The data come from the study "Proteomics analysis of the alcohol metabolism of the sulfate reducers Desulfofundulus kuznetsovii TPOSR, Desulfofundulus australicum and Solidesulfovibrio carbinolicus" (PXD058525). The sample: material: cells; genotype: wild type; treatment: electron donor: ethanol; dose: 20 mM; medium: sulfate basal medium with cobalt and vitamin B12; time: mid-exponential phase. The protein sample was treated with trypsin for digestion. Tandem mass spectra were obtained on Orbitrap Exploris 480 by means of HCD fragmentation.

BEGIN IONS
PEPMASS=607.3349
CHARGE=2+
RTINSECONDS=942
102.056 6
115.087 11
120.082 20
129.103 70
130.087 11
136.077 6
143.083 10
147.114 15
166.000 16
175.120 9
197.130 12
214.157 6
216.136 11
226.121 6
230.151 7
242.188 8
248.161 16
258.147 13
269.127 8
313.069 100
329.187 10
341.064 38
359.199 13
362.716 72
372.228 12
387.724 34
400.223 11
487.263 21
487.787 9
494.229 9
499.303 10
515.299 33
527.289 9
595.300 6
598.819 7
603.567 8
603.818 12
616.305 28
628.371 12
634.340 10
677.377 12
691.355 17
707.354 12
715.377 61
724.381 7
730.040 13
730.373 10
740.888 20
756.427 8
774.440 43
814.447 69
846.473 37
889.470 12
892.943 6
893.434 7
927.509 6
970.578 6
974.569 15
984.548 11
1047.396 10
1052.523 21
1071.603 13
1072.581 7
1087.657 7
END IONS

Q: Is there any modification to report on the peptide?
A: Modifications to report: none.

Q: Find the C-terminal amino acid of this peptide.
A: R = arginine.

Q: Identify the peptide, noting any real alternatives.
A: AASGLVVEGTGPR - very high

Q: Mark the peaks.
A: 102.056 -> imm E; 115.087 -> a2; 143.083 -> b2; 175.120 -> y1; 258.147 -> int SGL; 269.127 -> b4-H2O; 329.187 -> y3; 372.228 -> a5; 400.223 -> b5; 487.263 -> y5; 527.289 -> y11-H2O++; 598.819 -> p-NH3++; 616.305 -> y6; 715.377 -> y7; 814.447 -> y8; 927.509 -> y9; 984.548 -> y10

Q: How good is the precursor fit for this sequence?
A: The deviation from the calculated m/z of 607.3304 is +7.4 ppm.